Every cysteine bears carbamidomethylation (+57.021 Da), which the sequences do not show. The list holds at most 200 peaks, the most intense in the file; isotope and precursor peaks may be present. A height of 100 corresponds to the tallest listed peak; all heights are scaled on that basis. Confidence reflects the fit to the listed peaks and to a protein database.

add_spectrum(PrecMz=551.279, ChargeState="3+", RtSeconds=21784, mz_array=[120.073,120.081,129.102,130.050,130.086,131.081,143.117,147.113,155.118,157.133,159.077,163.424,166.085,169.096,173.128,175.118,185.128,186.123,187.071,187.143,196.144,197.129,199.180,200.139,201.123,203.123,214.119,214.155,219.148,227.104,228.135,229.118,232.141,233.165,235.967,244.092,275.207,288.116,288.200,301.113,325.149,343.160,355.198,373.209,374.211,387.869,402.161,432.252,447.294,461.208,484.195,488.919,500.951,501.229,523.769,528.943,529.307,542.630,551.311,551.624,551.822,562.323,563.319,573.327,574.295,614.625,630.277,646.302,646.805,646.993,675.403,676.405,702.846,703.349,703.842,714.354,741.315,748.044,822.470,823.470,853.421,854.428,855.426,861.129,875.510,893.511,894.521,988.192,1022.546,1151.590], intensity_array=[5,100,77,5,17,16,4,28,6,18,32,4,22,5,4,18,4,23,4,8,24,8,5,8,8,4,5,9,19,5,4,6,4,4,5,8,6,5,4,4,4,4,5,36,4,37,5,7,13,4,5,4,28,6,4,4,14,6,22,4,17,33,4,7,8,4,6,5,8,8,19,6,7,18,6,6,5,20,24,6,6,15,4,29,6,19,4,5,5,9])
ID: TGENVEEAFLDTAKK
Confidence: 0.99
Next best: none close
PTMs: none; Calculated monoisotopic mass: 1650.8101 Da; Share of listed intensity explained: 41%; Bonds covered: 12 of 14; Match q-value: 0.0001; Order not fixed by the main ion series: T1-G2, T12-A13
Fragment assignments: {"120.081": "imm(F)", "129.102": "y1-H2O", "130.086": "y1-NH3", "131.081": "a2", "147.113": "y1", "159.077": "b2", "275.207": "y2", "288.116": "b3", "301.113": "internal-GEN", "325.149": "internal-ENV-H2O", "343.160": "internal-ENV", "402.161": "b4", "447.294": "y4", "501.229": "b5", "562.323": "y5", "630.277": "b6", "675.403": "y6", "676.405": "y6 isotope", "822.470": "y7", "823.470": "y7 isotope", "893.511": "y8", "894.521": "y8 isotope", "1022.546": "y9", "1151.590": "y10"}

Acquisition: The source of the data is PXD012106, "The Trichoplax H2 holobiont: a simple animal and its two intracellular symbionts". The biological material was derived from Trichoplax sp. H2. FASP digestion of pooled Trichoplax (10 or 30 animals), 0.8-3 ug peptide, nanoLC 75 cm C18 column with 460 min gradient, Q Exactive Plus. Experimental condition: material: whole animals. Digested with trypsin. Tandem mass spectra were obtained by HCD.